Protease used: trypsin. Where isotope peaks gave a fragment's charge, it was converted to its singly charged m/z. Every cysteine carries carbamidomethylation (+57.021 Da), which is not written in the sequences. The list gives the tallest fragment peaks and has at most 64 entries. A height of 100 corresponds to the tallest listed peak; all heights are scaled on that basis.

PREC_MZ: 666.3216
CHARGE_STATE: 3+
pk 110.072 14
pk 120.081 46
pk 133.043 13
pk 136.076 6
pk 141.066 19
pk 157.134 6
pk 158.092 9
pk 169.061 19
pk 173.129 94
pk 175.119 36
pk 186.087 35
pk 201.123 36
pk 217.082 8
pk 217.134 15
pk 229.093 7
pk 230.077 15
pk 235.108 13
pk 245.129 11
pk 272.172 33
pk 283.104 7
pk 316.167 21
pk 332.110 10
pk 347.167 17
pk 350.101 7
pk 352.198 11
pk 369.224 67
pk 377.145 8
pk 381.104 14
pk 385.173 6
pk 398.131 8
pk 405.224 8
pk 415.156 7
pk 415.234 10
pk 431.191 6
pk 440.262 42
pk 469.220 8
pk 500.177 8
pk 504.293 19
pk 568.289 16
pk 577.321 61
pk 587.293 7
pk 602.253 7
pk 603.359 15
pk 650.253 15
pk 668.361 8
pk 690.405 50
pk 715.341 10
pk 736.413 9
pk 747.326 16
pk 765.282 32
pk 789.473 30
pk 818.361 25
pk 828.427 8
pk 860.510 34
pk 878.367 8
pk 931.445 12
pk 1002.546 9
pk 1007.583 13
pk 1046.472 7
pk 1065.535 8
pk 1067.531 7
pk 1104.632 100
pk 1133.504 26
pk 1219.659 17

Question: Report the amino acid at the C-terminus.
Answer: Arginine (R)

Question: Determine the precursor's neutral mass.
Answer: Multiplying (m/z − 1.00728) by 3 gives a neutral mass of 1995.943 Da.

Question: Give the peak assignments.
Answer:
175.119,y1
272.172,y2
369.224,y3
440.262,y4
577.321,y5
690.405,y6
789.473,y7
860.510,y8
1007.583,y9
504.293,y9(2+)
1104.632,y10
1219.659,y11
186.087,b2
415.156,b4
352.198,y3-NH3
169.061,b2-NH3
283.104,b3-NH3
398.131,b4-NH3
158.092,a2
217.082,int(SE)
217.134,int(PF-CO)
229.093,int(NN)
230.077,int(ND)
235.108,int(FS)
245.129,int(PF)
316.167,int(PFA)
332.110,int(SED)
377.145,int(NDF)
415.234,int(PFAV)
431.191,int(DPFA)
110.072,imm H
120.081,imm F

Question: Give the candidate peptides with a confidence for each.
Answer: ANNDFSEDPFAVLHAPPR (firm)

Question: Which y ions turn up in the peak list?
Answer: y1, y2, y3, y4, y5, y6, y7, y8, y9, y10 and y11.

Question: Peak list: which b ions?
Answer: b2 and b4.

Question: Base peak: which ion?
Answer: Ion: y10. m/z: 1104.632. Corresponds to the last 10 residues (PFAVLHAPPR), charge 1+.

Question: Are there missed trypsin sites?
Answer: Missed sites: 0.